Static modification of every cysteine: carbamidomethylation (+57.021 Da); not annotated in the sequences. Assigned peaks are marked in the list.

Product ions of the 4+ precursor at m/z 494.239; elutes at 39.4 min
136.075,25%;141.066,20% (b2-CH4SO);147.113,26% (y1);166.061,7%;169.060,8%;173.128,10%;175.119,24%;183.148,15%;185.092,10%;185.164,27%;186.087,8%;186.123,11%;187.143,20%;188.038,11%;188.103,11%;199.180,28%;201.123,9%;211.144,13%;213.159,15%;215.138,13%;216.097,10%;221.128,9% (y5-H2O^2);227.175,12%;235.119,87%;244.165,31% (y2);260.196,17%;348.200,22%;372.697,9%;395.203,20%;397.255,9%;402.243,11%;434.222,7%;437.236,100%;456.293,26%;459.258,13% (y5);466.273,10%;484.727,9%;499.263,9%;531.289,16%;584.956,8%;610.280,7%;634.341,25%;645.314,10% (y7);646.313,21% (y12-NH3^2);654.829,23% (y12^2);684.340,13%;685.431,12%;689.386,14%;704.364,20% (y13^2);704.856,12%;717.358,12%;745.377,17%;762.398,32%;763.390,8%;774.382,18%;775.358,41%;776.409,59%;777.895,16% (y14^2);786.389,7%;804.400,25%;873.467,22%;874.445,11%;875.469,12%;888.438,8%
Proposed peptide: GM[+15.9949]NTFVLRPHCGEAGSPK
Probability: 0.90
Modified residues: oxidation on M2
Elemental formula: C83H132N26O26S2
Calculated mass: 1972.9248 Da
Matched intensity: 16%
Neutral mass: 1972.927 Da

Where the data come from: The digestion used trypsin. Fragmentation was carried out by HCD, with Q Exactive HF-X as the instrument.